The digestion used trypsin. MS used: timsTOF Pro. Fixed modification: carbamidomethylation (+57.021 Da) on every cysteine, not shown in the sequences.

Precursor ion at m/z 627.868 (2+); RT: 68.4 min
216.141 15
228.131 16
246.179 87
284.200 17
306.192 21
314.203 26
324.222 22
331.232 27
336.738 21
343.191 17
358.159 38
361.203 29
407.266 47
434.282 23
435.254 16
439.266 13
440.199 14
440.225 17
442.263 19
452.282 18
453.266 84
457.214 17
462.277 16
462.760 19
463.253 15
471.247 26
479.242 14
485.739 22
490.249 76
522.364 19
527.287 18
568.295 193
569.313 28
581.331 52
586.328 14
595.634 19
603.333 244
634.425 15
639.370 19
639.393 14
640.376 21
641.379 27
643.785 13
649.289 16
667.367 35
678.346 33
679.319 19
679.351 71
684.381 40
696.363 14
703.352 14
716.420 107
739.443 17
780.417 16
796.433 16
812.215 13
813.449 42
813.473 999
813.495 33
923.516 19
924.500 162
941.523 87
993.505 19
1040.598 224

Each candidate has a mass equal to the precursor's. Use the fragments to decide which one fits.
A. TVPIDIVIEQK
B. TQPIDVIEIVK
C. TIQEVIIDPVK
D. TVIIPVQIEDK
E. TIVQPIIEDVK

Answer: E, TIVQPIIEDVK. For the b and y ions, the match counts are 1 for A, 1 for B, 4 for C, 2 for D and 10 for E.

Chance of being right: 0.99
Annotated peaks: 228.131 [internal VQ], 246.179 [y2], 314.203 [b3], 343.191 [y3-18], 358.159 [internal IED], 361.203 [y3], 442.263 [b4], 452.282 [internal QPII], 453.266 [internal PIIE], 462.760 [y8-17(2+)], 490.249 [y4], 568.295 [internal PIIED], 603.333 [y5], 667.367 [internal PIIEDV], 716.420 [y6], 796.433 [y7-17], 813.473 [y7], 923.516 [y8-18], 924.500 [y8-17], 941.523 [y8], 1040.598 [y9]